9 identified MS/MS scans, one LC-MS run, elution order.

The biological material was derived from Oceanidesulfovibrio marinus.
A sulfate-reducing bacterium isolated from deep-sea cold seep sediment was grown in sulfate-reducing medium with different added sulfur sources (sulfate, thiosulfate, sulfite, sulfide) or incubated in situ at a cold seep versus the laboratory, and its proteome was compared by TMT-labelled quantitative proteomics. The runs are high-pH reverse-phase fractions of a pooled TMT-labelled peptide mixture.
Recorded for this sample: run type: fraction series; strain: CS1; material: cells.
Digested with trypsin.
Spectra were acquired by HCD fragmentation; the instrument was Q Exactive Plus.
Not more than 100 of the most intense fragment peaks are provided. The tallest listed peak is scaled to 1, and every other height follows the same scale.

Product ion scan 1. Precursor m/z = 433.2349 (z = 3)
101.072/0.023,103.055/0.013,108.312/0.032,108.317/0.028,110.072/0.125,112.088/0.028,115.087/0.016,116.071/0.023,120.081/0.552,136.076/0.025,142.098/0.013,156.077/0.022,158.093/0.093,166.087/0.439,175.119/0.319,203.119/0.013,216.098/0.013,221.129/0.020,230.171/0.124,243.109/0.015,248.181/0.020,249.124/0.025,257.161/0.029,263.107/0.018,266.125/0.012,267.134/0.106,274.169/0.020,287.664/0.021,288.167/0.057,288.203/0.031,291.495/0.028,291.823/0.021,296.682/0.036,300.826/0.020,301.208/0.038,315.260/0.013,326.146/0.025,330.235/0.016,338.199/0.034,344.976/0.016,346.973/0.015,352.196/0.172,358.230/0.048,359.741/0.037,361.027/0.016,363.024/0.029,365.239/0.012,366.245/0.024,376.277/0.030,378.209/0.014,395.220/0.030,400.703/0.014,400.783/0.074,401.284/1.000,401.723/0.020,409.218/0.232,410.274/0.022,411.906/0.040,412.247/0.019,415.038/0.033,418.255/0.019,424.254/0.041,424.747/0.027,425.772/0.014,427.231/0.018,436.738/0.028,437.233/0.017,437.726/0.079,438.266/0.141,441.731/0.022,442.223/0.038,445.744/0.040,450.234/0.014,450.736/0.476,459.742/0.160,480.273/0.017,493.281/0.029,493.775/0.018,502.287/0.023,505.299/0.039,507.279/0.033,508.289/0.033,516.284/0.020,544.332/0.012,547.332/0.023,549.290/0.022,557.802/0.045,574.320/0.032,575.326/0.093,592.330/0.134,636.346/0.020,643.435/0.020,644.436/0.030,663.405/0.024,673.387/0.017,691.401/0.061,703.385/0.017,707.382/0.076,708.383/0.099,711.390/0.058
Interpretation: [TMT6plex]-AHHQNTLTF
Est. probability: 99%
Lower-ranked matches: -
Elemental formula: C55[13C]4H89N16[15N]O16
Precursor mass error: +3.9 ppm
Cleavages seen: 8 of 8
Organism: Oceanidesulfovibrio marinus
Specificity: one end was not made by the enzyme
Assignments:
166.087,y1
267.134,y2
301.208,b1
438.266,b2
575.326,b3
288.167,b3 2+
703.385,b4
352.196,b4 2+
409.218,b5 2+
459.742,b6 2+
516.284,b7 2+
249.124,y2-H2O
400.703,b5-NH3 2+
450.736,b6-H2O 2+
507.279,b7-H2O 2+
557.802,b8-H2O 2+
410.274,a2
547.332,a3
427.231,parent-H2O 3+
216.098,int(NT)
243.109,int(QN)
266.125,int(HQ)
101.072,imm. Q
110.072,imm. H
120.081,imm. F
230.171,tag ion

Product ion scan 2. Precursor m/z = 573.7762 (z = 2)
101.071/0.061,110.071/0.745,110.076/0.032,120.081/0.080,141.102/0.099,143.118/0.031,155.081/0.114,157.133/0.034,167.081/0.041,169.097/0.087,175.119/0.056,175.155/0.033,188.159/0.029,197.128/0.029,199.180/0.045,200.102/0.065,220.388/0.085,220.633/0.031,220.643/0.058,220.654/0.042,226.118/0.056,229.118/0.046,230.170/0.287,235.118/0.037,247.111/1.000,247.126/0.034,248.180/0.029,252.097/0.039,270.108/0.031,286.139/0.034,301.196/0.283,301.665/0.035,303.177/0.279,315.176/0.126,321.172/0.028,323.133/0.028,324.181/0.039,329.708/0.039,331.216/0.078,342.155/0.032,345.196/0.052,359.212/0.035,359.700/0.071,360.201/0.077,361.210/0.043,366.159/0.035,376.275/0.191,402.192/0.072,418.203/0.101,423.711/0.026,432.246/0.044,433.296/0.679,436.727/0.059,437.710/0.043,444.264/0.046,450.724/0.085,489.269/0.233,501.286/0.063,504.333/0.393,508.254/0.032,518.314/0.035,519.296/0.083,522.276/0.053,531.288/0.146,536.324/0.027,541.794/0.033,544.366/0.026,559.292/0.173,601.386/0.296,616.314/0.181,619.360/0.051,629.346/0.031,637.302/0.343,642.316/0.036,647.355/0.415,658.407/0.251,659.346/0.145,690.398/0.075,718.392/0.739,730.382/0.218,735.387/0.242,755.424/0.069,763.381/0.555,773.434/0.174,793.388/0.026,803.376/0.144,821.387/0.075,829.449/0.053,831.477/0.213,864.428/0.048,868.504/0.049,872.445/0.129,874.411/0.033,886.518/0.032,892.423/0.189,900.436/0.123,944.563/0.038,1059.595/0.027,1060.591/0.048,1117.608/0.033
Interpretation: [TMT6plex]-DVDGFHPM
Est. probability: 95%
Lower-ranked matches: -
Elemental formula: C48[13C]4H76N11[15N]O15S
Precursor mass error: +0.0 ppm
Cleavages seen: 6 of 7
Organism: Oceanidesulfovibrio marinus
Specificity: one end was not made by the enzyme
Assignments:
247.111,y2
345.196,b1
444.264,b2
559.292,b3
616.314,b4
763.381,b5
900.436,b6
450.724,b6 2+
366.159,y3-H2O
735.387,a5
872.445,a6
342.155,int(GFH)
110.071,imm. H
120.081,imm. F
230.170,tag ion

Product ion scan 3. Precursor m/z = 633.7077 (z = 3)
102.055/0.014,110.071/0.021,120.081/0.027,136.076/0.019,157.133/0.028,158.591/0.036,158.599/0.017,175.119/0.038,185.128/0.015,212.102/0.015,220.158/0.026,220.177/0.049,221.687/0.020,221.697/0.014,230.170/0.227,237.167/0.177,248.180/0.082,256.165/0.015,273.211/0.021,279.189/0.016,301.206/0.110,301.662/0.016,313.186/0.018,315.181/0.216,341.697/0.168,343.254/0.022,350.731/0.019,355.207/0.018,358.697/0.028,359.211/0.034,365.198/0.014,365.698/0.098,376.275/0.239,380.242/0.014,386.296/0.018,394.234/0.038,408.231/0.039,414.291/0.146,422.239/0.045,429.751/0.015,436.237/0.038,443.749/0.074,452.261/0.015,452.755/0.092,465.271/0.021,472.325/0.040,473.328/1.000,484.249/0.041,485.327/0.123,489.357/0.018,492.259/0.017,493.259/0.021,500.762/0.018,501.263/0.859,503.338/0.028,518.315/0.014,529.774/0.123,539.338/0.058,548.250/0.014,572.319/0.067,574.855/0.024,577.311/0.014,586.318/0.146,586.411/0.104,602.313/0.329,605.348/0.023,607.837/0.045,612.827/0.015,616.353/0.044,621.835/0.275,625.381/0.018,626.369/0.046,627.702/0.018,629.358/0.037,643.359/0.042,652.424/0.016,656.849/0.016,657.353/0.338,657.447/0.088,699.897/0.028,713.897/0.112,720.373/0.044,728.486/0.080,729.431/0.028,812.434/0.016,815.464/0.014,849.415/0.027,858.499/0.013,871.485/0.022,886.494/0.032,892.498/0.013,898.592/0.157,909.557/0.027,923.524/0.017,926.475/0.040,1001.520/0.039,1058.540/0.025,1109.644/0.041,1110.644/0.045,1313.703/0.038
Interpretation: [TMT6plex]-RQDSVAN[Deamidated]GLAALPK[TMT6plex]
Est. probability: 99%
Lower-ranked matches: -
Elemental formula: C77[13C]8H145N21[15N]2O25
Precursor mass error: +1.1 ppm
Cleavages seen: 11 of 13
Assignments:
376.275,y1
473.328,y2
237.167,y2 2+
586.411,y3
657.447,y4
728.486,y5
898.592,y7
629.358,b3
315.181,b3 2+
358.697,b4 2+
815.464,b5
408.231,b5 2+
886.494,b6
443.749,b6 2+
1001.520,b7
501.263,b7 2+
1058.540,b8
529.774,b8 2+
586.318,b9 2+
621.835,b10 2+
1313.703,b11
657.353,b11 2+
713.897,b12 2+
492.259,b7-H2O 2+
577.311,b9-H2O 2+
612.827,b10-H2O 2+
858.499,a6
627.702,parent-H2O 3+
157.133,int(LA-CO)
185.128,int(LA)
256.165,int(LAA)
313.186,int(GLAA)
230.170,tag ion

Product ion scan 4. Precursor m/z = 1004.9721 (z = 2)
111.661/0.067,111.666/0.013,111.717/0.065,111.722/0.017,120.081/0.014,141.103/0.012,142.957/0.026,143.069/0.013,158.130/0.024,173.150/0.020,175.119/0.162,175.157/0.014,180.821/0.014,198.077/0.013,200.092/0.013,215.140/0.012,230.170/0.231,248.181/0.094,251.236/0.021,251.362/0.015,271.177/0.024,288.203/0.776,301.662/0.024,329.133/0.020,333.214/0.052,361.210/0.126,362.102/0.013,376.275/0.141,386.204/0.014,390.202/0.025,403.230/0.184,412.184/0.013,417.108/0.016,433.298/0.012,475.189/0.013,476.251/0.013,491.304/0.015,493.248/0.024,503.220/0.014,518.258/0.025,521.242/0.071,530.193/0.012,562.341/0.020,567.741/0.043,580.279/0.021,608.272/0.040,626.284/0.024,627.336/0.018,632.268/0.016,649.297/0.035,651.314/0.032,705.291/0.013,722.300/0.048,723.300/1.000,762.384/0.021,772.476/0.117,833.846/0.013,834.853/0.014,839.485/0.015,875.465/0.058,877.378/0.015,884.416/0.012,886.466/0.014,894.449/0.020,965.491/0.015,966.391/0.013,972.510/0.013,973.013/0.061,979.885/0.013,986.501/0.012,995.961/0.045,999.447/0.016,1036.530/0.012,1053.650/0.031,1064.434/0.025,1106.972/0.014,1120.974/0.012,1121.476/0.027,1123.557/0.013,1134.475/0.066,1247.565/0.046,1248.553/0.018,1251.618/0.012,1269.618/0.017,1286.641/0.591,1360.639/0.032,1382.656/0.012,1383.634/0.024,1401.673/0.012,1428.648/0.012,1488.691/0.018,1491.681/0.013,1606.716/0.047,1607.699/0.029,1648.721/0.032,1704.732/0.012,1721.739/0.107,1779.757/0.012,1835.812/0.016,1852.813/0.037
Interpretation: [TMT6plex]-MC[Carbamidomethyl]SDPGQELIMDDLR
Est. probability: 99%
Lower-ranked matches: -
Elemental formula: C79[13C]4H138N21[15N]O29S3
Precursor mass error: +1.5 ppm
Cleavages seen: 12 of 14
Specificity: one end was not made by the enzyme
Assignments:
175.119,y1
288.203,y2
403.230,y3
518.258,y4
649.297,y5
762.384,y6
875.465,y7
1286.641,y11
1401.673,y12
1488.691,y13
1648.721,y14
361.210,b1
521.242,b2
608.272,b3
723.300,b4
877.378,b6
1134.475,b8
1247.565,b9
1360.639,b10
1491.681,b11
1606.716,b12
1721.739,b13
271.177,y2-NH3
386.204,y3-NH3
632.268,y5-NH3
986.501,y8-H2O
1269.618,y11-NH3
705.291,b4-H2O
333.214,a1
493.248,a2
580.279,a3
995.961,parent-H2O 2+
362.102,int(MDD)
412.184,int(PGQE)
475.189,int(IMDD)
230.170,tag ion

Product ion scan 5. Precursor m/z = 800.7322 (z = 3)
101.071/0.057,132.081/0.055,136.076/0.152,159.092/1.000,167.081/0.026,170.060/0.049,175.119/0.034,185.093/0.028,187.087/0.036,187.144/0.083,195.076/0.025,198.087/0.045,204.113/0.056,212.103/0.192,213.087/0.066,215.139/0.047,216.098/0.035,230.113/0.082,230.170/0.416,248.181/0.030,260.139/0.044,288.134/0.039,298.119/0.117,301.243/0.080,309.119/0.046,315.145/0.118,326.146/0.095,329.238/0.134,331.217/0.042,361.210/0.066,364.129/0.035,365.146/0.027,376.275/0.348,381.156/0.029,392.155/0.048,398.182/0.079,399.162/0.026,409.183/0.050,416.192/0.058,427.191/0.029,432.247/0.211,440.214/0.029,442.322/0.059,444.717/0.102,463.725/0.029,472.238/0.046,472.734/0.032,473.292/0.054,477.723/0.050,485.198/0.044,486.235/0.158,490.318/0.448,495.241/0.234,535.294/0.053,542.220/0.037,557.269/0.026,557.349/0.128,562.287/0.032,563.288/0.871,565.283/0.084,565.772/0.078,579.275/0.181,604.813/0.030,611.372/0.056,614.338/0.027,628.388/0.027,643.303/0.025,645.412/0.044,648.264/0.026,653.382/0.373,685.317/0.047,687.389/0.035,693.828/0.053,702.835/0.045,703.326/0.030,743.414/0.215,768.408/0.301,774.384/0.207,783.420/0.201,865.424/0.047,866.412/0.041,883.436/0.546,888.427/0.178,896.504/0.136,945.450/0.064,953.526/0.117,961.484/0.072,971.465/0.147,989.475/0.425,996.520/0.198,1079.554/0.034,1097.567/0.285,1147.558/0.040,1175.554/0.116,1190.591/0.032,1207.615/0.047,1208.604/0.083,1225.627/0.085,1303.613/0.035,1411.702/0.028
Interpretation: [TMT6plex]-MAMPNNTWQTLDDYNK[TMT6plex]
Est. probability: 99%
Lower-ranked matches: -
Elemental formula: C99[13C]8H164N24[15N]2O32S2
Precursor mass error: +3.8 ppm
Cleavages seen: 14 of 15
Organism: Oceanidesulfovibrio marinus
Specificity: one end was not made by the enzyme
Assignments:
376.275,y1
490.318,y2
653.382,y3
768.408,y4
883.436,y5
996.520,y6
1097.567,y7
1225.627,y8
1411.702,y9
361.210,b1
432.247,b2
563.288,b3
774.384,b5
888.427,b6
989.475,b7
1175.554,b8
1303.613,b9
473.292,y2-NH3
865.424,y5-H2O
866.412,y5-NH3
1079.554,y7-H2O
1207.615,y8-H2O
1208.604,y8-NH3
971.465,b7-H2O
535.294,a3
961.484,a7
1147.558,a8
187.144,int(TL-CO)
198.087,int(NT-H2O)
212.103,int(PN)
215.139,int(TL)
216.098,int(NT)
230.113,int(QT)
260.139,int(TW-CO)
288.134,int(TW)
315.145,int(WQ)
326.146,int(PNN)
398.182,int(TWQ-H2O)
416.192,int(TWQ)
427.191,int(PNNT)
101.071,imm. Q
136.076,imm. Y
159.092,imm. W
230.170,tag ion

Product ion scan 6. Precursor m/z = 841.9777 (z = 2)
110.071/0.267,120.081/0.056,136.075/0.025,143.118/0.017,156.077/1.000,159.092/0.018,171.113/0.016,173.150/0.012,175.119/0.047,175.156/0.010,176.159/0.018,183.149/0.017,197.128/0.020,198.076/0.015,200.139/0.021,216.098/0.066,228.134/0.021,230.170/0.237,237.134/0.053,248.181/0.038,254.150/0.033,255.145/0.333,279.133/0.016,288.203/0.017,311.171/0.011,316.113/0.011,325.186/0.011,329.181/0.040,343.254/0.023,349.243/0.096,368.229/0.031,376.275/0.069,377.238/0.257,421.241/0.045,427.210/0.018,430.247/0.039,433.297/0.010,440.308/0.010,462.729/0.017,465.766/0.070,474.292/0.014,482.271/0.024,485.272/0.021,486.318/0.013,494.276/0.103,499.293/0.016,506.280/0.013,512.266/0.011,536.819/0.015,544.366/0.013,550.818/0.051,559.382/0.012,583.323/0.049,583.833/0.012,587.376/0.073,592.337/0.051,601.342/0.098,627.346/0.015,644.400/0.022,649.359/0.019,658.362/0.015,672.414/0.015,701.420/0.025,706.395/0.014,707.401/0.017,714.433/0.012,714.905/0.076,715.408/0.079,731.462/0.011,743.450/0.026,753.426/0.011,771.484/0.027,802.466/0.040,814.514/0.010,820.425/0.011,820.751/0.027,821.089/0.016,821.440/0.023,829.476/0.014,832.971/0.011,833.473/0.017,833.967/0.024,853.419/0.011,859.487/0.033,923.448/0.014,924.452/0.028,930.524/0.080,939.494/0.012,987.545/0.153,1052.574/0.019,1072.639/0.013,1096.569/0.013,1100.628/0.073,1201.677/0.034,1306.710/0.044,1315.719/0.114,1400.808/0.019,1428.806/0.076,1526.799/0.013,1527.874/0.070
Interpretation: [TMT6plex]-FPIGGTGAGITNIVH
Est. probability: 99%
Lower-ranked matches: -
Elemental formula: C74[13C]4H124N19[15N]O21
Precursor mass error: +3.2 ppm
Cleavages seen: 14 of 14
Organism: Oceanidesulfovibrio marinus
Specificity: one end was not made by the enzyme
Assignments:
156.077,y1
255.145,y2
368.229,y3
482.271,y4
583.323,y5
753.426,y7
1096.569,y12
1306.710,y14
377.238,b1
474.292,b2
587.376,b3
644.400,b4
701.420,b5
802.466,b6
859.487,b7
930.524,b8
987.545,b9
1100.628,b10
1201.677,b11
1315.719,b12
1428.806,b13
1527.874,b14
237.134,y2-H2O
349.243,a1
559.382,a3
1072.639,a10
1400.808,a13
832.971,parent-H2O 2+
143.118,int(IG-CO)
171.113,int(IG)
200.139,int(NI-CO)
216.098,int(TN)
228.134,int(NI)
311.171,int(ITN-H2O)
325.186,int(PIGG)
329.181,int(ITN)
110.071,imm. H
120.081,imm. F
230.170,tag ion
833.473,parent-H2O 2+ iso1

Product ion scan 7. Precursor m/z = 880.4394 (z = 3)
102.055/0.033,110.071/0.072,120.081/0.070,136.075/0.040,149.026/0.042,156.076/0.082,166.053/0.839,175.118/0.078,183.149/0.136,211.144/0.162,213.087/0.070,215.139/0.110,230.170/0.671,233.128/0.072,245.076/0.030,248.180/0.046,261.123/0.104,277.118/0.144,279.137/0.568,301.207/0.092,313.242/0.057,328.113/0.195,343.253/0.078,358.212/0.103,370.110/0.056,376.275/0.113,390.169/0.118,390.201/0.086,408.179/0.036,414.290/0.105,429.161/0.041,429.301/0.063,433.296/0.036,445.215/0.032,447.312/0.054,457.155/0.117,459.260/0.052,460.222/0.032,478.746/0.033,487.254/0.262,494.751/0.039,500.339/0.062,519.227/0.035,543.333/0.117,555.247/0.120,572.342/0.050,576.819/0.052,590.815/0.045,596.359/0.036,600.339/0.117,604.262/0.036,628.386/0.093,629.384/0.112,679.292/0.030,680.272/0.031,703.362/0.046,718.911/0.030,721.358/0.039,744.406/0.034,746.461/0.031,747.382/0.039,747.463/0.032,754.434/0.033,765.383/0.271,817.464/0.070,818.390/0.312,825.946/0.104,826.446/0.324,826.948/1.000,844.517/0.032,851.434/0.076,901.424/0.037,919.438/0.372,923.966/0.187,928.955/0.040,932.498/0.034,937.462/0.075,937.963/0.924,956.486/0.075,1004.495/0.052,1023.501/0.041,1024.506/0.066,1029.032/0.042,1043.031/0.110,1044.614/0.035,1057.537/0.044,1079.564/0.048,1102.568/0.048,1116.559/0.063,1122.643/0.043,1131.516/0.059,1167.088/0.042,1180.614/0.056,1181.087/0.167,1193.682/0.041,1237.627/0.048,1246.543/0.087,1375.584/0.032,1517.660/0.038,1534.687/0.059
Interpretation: [TMT6plex]-ALEC[Carbamidomethyl]DTPDDEAAK[TMT6plex]PIFELM[Oxidation]
Est. probability: 99%
Lower-ranked matches: -
Elemental formula: C109[13C]8H185N23[15N]2O39S2
Precursor mass error: +2.0 ppm
Cleavages seen: 16 of 18
Organism: Oceanidesulfovibrio marinus
Specificity: one end was not made by the enzyme
Assignments:
166.053,y1
279.137,y2
408.179,y3
555.247,y4
765.383,y6
1122.643,y7
1193.682,y8
301.207,b1
414.290,b2
543.333,b3
703.362,b4
818.390,b5
919.438,b6
1131.516,b8
1246.543,b9
1375.584,b10
1517.660,b12
937.963,b13 2+
1043.031,b15 2+
1116.559,b16 2+
1181.087,b17 2+
1237.627,b18 2+
215.139,y2-CH4SO
390.169,y3-H2O
901.424,b6-H2O
928.955,b13-H2O 2+
183.149,int(PI-CO)
211.144,int(PI)
213.087,int(PD)
245.076,int(DE)
277.118,int(FE)
328.113,int(PDD)
358.212,int(PIF)
390.201,int(IFE)
429.161,int(DTPD)
429.301,int(AK[TMT6plex])
457.155,int(PDDE)
487.254,int(PIFE)
500.339,int(AAK[TMT6plex])
600.339,int(PIFEL)
629.384,int(EAAK[TMT6plex])
102.055,imm. E
120.081,imm. F
230.170,tag ion

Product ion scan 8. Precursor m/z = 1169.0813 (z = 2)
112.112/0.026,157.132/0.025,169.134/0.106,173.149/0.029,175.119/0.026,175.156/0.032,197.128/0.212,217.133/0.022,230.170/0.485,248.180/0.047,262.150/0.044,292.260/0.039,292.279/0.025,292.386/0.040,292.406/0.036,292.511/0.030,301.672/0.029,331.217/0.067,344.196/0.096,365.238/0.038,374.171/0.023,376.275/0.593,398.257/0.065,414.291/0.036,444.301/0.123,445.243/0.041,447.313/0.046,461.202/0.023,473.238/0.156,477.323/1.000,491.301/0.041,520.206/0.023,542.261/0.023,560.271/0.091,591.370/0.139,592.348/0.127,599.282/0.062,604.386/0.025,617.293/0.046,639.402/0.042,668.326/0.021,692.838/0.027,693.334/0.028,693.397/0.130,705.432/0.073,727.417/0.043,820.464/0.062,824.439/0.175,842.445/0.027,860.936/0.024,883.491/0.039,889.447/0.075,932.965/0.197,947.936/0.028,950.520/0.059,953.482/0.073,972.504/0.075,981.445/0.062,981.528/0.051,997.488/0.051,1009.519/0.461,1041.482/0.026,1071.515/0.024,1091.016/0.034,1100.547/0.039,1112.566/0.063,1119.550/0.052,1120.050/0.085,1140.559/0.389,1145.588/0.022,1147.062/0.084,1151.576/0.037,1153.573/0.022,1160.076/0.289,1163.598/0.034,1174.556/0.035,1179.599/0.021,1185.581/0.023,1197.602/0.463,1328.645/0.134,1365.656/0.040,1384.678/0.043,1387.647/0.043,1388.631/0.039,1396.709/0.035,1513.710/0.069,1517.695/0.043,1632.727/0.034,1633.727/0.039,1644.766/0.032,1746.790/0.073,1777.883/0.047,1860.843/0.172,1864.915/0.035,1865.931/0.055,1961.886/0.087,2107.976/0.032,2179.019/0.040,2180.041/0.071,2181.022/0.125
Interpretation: [TMT6plex]-TIFPFDSDVEDDTIDK[TMT6plex] with a sodium ion in place of a proton (+21.982 Da) (unlocalised)
Est. probability: 90%
Lower-ranked matches: -
Organism: Oceanidesulfovibrio marinus
Assignments:
376.275,y1
491.301,y2
604.386,y3
705.432,y4
820.464,y5
1163.598,y8
1365.656,y10
1746.790,y13
331.217,b1
444.301,b2
591.370,b3
972.504,b6
1174.556,b8
1517.695,b11
1632.727,b12
1961.886,b15
1145.588,y8-H2O
1160.076,parent-H2O 2+
230.170,tag ion
1633.727,b12 iso1

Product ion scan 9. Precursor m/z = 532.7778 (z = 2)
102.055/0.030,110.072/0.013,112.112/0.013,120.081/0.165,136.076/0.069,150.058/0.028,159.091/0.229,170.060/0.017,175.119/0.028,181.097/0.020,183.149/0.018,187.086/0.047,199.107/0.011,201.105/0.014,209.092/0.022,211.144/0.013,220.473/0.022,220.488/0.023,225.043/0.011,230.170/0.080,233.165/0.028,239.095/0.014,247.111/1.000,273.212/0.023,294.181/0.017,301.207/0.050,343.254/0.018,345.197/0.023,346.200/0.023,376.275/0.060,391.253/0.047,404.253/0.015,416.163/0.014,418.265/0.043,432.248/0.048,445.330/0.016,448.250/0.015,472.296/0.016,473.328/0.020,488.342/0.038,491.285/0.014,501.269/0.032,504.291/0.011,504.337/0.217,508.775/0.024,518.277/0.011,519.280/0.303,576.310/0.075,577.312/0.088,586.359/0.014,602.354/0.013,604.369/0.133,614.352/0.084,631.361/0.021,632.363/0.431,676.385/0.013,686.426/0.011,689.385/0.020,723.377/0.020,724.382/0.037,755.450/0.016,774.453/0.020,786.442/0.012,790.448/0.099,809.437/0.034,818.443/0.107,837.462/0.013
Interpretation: [TMT6plex]-AMSLWPM
Est. probability: 98%
Lower-ranked matches: -
Elemental formula: C46[13C]4H78N9[15N]O11S2
Precursor mass error: +1.2 ppm
Cleavages seen: 6 of 6
Organism: Oceanidesulfovibrio marinus
Specificity: one end was not made by the enzyme
Assignments:
150.058,y1
247.111,y2
301.207,b1
432.248,b2
519.280,b3
632.363,b4
818.443,b5
501.269,b3-H2O
614.352,b4-H2O
273.212,a1
404.253,a2
491.285,a3
604.369,a4
790.448,a5
159.091,imm. W
230.170,tag ion